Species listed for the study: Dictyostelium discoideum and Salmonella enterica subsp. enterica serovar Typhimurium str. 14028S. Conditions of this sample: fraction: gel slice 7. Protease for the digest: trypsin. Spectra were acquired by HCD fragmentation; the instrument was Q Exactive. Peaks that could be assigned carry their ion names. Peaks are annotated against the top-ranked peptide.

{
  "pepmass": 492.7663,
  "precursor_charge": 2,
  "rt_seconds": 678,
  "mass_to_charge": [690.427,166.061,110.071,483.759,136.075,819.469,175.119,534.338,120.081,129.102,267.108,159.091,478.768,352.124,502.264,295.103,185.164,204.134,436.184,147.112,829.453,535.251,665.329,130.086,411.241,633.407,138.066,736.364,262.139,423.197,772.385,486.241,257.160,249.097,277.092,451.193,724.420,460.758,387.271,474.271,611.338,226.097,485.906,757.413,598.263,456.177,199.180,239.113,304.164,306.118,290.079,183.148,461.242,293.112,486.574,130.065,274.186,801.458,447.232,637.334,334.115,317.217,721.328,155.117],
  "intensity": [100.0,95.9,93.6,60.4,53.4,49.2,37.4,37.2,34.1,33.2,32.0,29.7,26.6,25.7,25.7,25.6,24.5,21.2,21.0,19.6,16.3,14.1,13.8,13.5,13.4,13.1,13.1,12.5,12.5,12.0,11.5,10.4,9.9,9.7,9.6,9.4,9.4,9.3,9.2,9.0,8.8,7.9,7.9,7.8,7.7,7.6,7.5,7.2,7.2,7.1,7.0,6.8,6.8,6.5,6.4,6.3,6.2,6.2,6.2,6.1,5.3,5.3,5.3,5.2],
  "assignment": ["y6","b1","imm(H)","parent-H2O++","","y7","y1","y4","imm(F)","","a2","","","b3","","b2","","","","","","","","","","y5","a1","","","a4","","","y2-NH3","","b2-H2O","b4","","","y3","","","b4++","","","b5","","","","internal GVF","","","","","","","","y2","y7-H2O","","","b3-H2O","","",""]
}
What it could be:
#1 (fo)-HEGVFIVR (90%)
Chemical formula: C45H69N13O12 | Precursor mass error: -0.8 ppm | Intensity explained: 57% | Bond coverage: 7 of 7 | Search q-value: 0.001 | Source protein: rRNA 2'-O-methyltransferase fibrillarin (fbl, Q55CW0) | Taxon: Dictyostelium discoideum | Neutral mass: 983.518 Da | Order not fixed by the main ion series: none